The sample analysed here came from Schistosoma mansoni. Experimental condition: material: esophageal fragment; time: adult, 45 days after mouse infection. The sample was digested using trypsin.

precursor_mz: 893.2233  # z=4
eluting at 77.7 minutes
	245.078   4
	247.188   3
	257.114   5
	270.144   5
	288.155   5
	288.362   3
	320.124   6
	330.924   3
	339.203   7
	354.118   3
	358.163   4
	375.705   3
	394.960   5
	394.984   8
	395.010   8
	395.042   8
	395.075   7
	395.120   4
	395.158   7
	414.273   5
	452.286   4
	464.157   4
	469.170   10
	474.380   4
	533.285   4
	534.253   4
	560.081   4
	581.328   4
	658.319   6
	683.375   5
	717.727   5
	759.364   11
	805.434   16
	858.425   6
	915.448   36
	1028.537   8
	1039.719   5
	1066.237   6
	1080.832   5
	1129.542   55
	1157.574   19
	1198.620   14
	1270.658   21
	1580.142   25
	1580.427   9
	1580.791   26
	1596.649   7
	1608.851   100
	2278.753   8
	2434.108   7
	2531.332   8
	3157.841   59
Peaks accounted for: y6+ = 658.319, y7+ +T = 759.364, y8+ +V = 858.425, y9+ +G = 915.448, y10+ +I = 1028.537, y11+ +E = 1157.574, y12+ +L = 1270.658, y15+ +PQI = 1608.851, b6+ = 683.375, b11+ = 1198.620, internal-LSS-H2O = 270.144, internal-LSS = 288.155, internal-PQI = 339.203, internal-PQIL = 452.286, internal-PQILE = 581.328
Interpretation: KKPDVDELSSVLTYSSIVPQILEIGVTHEASSK
How sure: 0.90
Modified residues: none
Theoretical neutral mass: 3568.8876 Da
Cleavages seen: 10 of 32
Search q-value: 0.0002
Source protein: Formin binding protein and related proteins (A0A3Q0KHD4)
Position in protein: 60-92
Organism: Schistosoma mansoni